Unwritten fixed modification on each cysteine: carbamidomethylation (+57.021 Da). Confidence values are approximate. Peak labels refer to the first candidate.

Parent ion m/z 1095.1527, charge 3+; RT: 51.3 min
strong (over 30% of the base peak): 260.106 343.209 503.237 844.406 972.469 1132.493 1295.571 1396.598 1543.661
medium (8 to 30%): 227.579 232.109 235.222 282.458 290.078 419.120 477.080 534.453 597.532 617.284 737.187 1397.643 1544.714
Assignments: y3 at 343.209 | y4 at 503.237 | y5 at 617.284 | y7 at 844.406 | y8 at 972.469 | y9 at 1132.493 | y10 at 1295.571 | y11 at 1396.598 | y12 at 1543.661 | b2 at 260.106 | a2 at 232.109 | internal CE at 290.078 | internal CEE at 419.120
Top candidate: VCPICSHELLCEEIFTYCQNLNCPAR [90%]
Calculated monoisotopic mass: 3282.4389 Da
Mass error: -0.8 ppm
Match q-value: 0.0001
From protein: DNA ligase (ligA, O25336)
Residues: 399-424
Organism: Helicobacter pylori
Observed mass: 3282.436 Da
Order taken from the database: V1-C2, P3-I14, N20-L21, P24-R26

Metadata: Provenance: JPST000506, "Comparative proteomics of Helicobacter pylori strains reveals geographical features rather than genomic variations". Sample conditions: organism: Helicobacter pylori. The peptides result from digestion with trypsin.